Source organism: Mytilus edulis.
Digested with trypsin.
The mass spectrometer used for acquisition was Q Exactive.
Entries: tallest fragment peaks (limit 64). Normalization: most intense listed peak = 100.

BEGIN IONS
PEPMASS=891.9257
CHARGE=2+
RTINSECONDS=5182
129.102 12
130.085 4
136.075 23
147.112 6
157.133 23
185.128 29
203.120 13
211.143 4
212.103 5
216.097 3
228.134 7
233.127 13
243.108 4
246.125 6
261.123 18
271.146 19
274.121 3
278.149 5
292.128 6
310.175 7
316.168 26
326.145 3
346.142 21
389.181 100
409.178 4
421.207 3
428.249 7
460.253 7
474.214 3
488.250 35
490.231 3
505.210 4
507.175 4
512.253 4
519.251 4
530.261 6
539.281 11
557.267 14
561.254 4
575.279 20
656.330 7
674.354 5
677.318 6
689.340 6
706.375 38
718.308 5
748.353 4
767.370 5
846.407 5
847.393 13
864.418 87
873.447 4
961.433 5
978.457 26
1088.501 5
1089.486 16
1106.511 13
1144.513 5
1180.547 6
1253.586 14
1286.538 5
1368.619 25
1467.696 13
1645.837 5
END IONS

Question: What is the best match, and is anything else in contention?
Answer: ALMVDFQNPNNTQYK
Est. probability: 99%
Also possible: nothing close

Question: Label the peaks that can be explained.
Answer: y7 (864.418), b2 (185.128), y8 (978.457), b3 (316.168), y11 (1368.619), a2 (157.133), immonium Y (136.075), internal-MVD (346.142), y9-NH3 (1089.486), y10 (1253.586), y12 (1467.696), y7-NH3 (847.393), y9 (1106.511), y1-H2O (129.102), y4 (539.281), y2 (310.175), internal-QY (292.128), b5 (530.261), y1 (147.112), y9-H2O (1088.501), internal-NP (212.103), y6 (767.370), y7-H2O (846.407), y8-NH3 (961.433), internal-PNNTQY (718.308), b5-H2O (512.253), y1-NH3 (130.085), internal-QN (243.108), internal-NT (216.097), internal-NPN (326.145), internal-VDFQ (490.231), y3-NH3 (421.207)